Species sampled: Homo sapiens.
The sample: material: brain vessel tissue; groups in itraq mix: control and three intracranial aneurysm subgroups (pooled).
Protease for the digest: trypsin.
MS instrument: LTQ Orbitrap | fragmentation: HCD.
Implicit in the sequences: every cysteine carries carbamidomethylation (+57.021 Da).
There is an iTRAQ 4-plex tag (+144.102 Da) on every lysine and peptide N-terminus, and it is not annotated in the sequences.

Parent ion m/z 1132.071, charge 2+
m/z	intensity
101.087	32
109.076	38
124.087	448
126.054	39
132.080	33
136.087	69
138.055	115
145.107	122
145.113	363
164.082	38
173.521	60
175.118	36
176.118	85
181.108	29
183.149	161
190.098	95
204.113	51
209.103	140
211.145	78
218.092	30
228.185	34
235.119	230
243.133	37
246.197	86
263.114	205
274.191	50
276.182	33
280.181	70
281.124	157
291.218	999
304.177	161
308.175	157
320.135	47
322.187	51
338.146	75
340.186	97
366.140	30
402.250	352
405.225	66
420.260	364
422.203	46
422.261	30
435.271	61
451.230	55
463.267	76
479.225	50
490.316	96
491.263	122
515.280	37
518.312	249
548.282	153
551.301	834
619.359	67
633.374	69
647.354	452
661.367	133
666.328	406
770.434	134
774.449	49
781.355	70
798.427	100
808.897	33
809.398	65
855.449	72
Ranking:
  YPIE[+14.0157]HGIITNWDDMEK, probability 65%
Observed mass: 2262.127 Da
Assigned peaks: int. PI-CO (183.149); int. PI (211.145); int. E[+14.0157]H-H2O (263.114); y1-NH3 (274.191); a1 (280.181); int. E[+14.0157]H (281.124); y1 (291.218); b1 (308.175); int. E[+14.0157]HG-H2O (320.135); int. E[+14.0157]HG (338.146); y2-H2O (402.250); b2 (405.225); y2 (420.260); int. IE[+14.0157]HG (451.230); a3 (490.316); int. PIE[+14.0157]H (491.263); b3 (518.312); int. PIE[+14.0157]HG (548.282); y3 (551.301); a4 (633.374); b4 (661.367); y4 (666.328); a5 (770.434); y5 (781.355); b5 (798.427); b6 (855.449)